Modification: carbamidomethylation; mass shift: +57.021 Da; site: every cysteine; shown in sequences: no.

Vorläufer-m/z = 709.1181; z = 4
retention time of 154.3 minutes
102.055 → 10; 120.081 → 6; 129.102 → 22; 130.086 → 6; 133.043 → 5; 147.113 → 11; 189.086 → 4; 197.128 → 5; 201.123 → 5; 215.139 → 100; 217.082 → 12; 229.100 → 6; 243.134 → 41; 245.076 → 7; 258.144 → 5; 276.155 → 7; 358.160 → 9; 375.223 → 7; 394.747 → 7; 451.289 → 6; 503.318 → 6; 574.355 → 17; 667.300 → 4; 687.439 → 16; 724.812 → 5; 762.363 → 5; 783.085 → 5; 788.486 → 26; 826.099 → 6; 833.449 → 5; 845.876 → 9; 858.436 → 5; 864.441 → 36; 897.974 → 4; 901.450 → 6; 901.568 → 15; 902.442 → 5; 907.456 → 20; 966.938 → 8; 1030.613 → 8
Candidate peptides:
1. LEDECSELKKDIDDLELTLAKVEK - 99%
Modifications: only the fixed ones
Chemical formula: C121H205N29O46S
Error: +4.2 ppm
Stretches of unproven order: C5-D14
Identified fragments:
102.055 → 10 imm E; 120.081 → 6 ?; 129.102 → 22 y1-H2O; 130.086 → 6 y1-NH3; 133.043 → 5 imm C(cam); 147.113 → 11 y1; 189.086 → 4 int(SE-CO); 197.128 → 5 ?; 201.123 → 5 ?; 215.139 → 100 a2; 217.082 → 12 int(SE); 229.100 → 6 ?; 243.134 → 41 b2; 245.076 → 7 int(ED); 258.144 → 5 y2-H2O; 276.155 → 7 y2; 358.160 → 9 b3; 375.223 → 7 y3; 394.747 → 7 y7++; 451.289 → 6 y8++; 503.318 → 6 y4; 574.355 → 17 y5; 667.300 → 4 ?; 687.439 → 16 y6; 724.812 → 5 ?; 762.363 → 5 ?; 783.085 → 5 y20+++; 788.486 → 26 y7; 826.099 → 6 y21+++; 833.449 → 5 ?; 845.876 → 9 b14++; 858.436 → 5 ?; 864.441 → 36 y22+++; 897.974 → 4 ?; 901.450 → 6 ?; 901.568 → 15 y8; 902.442 → 5 ?; 907.456 → 20 y23+++; 966.938 → 8 b16++; 1030.613 → 8 y9

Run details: This one is from Homo sapiens. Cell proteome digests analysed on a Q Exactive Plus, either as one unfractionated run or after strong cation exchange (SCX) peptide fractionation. Experimental condition: method: strong cation exchange fractionation; extract: strong cation exchange peptide fraction; fraction: SCX fraction 5. Protease used: trypsin. Precursors were fragmented using HCD.